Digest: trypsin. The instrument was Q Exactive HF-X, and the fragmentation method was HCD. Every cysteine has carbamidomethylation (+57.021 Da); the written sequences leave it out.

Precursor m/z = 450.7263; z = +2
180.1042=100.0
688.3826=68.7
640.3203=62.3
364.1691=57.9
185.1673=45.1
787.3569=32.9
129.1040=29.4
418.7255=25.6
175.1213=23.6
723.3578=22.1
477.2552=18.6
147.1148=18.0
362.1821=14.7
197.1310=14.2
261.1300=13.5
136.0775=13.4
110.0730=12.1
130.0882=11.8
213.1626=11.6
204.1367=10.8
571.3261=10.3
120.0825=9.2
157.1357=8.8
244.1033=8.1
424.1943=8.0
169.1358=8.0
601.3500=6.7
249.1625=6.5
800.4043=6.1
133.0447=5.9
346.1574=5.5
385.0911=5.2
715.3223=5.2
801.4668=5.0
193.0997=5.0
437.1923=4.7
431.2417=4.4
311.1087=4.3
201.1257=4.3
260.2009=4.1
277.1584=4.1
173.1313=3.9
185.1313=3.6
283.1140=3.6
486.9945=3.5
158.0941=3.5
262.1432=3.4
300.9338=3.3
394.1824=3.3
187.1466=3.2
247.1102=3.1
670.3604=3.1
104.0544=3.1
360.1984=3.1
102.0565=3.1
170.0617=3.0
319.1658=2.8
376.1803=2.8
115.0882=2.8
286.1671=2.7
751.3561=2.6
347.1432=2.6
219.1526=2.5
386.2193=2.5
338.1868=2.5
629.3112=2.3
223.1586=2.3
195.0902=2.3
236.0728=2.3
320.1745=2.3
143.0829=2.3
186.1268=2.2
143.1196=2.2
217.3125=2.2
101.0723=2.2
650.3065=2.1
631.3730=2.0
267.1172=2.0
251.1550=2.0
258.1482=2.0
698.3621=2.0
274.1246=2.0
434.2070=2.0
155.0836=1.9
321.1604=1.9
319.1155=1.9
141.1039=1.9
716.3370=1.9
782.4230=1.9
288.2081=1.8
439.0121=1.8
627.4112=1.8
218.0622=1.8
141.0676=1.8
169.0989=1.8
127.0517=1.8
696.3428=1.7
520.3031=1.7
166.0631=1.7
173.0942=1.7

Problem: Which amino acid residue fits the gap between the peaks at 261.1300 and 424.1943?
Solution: Gap 163.0643: tyrosine (Y), residue mass 163.0633.

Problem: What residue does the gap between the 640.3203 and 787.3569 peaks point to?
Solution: Gap 147.0366: methionine (M) with oxidation, residue mass 147.0354.

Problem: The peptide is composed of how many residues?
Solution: The peptide has 7 residues.

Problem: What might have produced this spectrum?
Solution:
1. IM(+15.99)YICGK, 0.99

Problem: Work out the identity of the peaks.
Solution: 640.3203 [y5]; 364.1691 [y3]; 787.3569 [y6]; 129.1040 [y1-H2O]; 418.7255 [prec-CH4SO 2+]; 723.3578 [y6-CH4SO]; 477.2552 [y4]; 147.1148 [y1]; 362.1821 [y6-CH4SO 2+]; 197.1310 [b2-CH4SO]; 261.1300 [b2]; 136.0775 [Imm-Y]; 130.0882 [y1-NH3]; 204.1367 [y2]; 424.1943 [b3]; 133.0447 [Imm-C(cam)]; 346.1574 [y3-H2O]; 437.1923 [int YIC]; 394.1824 [y6 2+]; 104.0544 [Imm-M]; 360.1984 [b3-CH4SO]; 347.1432 [y3-NH3]; 186.1268 [y2-H2O]

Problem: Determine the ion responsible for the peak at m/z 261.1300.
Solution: The ion observed at m/z 261.1300 is b2. It represents the first 2 residues (IM), charge 1+.

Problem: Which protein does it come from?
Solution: Phosphoglucosamine mutase (glmM, A0A2R7ZWE5, Carnobacterium divergens), residues 264 to 270 (shared; other genes: 1).

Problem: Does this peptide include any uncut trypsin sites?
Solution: None.

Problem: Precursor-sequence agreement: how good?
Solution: The calculated m/z is 450.7195, so the error is +15.0 ppm.